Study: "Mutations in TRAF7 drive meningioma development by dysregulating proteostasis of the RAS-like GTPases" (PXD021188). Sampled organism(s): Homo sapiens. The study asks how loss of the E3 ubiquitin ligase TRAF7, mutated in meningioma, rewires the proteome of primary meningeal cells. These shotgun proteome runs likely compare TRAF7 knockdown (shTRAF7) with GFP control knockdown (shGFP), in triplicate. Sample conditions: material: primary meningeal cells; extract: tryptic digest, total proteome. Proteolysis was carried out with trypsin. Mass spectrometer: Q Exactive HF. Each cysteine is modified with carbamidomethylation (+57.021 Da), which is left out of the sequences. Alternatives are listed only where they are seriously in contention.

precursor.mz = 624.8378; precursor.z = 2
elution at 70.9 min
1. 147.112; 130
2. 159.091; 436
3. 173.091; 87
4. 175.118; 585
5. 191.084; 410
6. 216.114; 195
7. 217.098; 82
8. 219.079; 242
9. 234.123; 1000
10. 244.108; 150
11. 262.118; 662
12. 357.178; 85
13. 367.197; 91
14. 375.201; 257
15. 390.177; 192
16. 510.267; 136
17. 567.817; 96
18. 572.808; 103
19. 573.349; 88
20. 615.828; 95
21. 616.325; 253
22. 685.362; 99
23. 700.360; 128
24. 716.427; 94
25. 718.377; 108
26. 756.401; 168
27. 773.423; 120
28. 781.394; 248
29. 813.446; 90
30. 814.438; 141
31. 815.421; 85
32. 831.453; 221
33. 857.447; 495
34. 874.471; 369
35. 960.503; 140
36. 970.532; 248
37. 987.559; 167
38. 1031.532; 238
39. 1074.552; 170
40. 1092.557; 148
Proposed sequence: NFITAEELRR
Confidence in the match: high, 99%
PTMs: none; Monoisotopic mass: 1247.6622 Da; Precursor mass error: -1.0 ppm; Cleavages seen: 6 of 9; Protein: Alpha-actinin-4 (ACTN4, O43707); Protein positions: 860-869; Taxon: Homo sapiens; Measured neutral mass: 1247.661 Da
Fragment matches: 173.091 is internal TA | 175.118 is y1 | 234.123 is a2 | 244.108 is b2-H2O | 262.118 is b2 | 375.201 is b3 | 567.817 is y9²⁺ | 573.349 is y4 | 615.828 is p-H2O²⁺ | 616.325 is p-NH3²⁺ | 685.362 is y5-NH3 | 756.401 is y6-NH3 | 773.423 is y6 | 857.447 is y7-NH3 | 874.471 is y7 | 970.532 is y8-NH3 | 987.559 is y8 | 1074.552 is b9